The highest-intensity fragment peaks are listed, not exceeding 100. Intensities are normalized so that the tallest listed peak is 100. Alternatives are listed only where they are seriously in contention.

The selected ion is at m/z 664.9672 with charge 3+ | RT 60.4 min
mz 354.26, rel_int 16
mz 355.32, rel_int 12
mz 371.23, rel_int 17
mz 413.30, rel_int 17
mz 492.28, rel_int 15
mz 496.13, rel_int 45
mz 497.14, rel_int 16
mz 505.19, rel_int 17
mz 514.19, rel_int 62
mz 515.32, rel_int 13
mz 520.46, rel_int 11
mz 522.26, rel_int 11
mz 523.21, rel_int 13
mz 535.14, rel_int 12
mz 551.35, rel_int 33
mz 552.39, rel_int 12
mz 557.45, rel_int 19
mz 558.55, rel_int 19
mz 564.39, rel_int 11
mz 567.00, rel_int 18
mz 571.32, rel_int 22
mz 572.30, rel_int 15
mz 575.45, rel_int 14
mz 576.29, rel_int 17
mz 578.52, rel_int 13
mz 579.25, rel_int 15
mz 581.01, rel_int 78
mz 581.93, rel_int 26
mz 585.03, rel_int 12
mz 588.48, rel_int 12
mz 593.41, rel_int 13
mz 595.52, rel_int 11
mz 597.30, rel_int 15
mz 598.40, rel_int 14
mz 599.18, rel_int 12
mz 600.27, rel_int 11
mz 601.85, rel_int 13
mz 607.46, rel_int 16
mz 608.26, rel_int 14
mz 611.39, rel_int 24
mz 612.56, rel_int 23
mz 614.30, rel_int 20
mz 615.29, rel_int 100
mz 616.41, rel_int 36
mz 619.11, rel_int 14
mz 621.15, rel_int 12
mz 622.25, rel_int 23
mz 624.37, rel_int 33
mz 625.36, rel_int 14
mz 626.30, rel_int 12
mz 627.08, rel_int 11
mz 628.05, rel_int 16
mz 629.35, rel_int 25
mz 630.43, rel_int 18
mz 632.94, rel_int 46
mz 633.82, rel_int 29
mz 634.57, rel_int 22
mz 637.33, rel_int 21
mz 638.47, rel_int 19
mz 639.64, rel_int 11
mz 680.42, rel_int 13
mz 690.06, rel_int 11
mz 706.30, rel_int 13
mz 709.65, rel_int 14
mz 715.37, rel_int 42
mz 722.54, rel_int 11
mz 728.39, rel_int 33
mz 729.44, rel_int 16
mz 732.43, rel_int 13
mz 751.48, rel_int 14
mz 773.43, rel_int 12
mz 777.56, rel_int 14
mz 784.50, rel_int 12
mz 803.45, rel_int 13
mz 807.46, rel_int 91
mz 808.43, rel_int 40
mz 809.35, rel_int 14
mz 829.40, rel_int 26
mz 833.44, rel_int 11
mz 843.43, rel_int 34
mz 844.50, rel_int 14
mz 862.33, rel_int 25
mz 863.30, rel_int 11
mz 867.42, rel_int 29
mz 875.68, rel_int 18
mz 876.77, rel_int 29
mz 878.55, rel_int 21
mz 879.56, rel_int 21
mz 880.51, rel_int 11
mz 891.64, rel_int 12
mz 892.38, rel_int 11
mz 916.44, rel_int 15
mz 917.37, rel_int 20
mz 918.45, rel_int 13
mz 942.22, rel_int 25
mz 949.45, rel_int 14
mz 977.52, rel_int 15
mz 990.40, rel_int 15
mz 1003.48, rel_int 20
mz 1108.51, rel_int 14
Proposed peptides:
- FSHQASGFQC[Carbamidomethyl]DLTTNNR[Label:13C(6)15N(4)] (99%)
Formula: C76[13C]6H123N23[15N]4O29S | Precursor mass error: +0.7 ppm | Bonds covered: 9 of 16 | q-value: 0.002 | Taxon: Homo sapiens | Observed mass: 1991.880 Da | Order taken from the database: F1-A5, S6-G7, N15-R17
Fragment annotation: 413.30 = y3, 496.13 = b9++, 514.19 = y4, 515.32 = y4 M+1, 571.32 = b5, 597.30 = y5-H2O, 615.29 = y5, 616.41 = y5 M+1, 624.37 = b11-H2O++, 715.37 = b7, 728.39 = y6, 729.44 = y6 M+1, 843.43 = y7, 844.50 = y7 M+1, 862.33 = b8, 863.30 = b8 M+1, 990.40 = b9, 1003.48 = y8

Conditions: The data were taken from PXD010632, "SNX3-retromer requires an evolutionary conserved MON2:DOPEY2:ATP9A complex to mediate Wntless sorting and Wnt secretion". The origin of the sample is Homo sapiens. Conditions of this sample: strain: RPE-1; material: cell lysate; extract: GFP nanotrap immunoprecipitation; silac channels: GFP (light), GFP-SNX3 (medium), GFP-SNX12 (heavy). The digestion used trypsin. The mass spectrometer used was LTQ Orbitrap Velos, with CID as the fragmentation method. Fragments were measured at unit resolution, so match them within 0.5 m/z.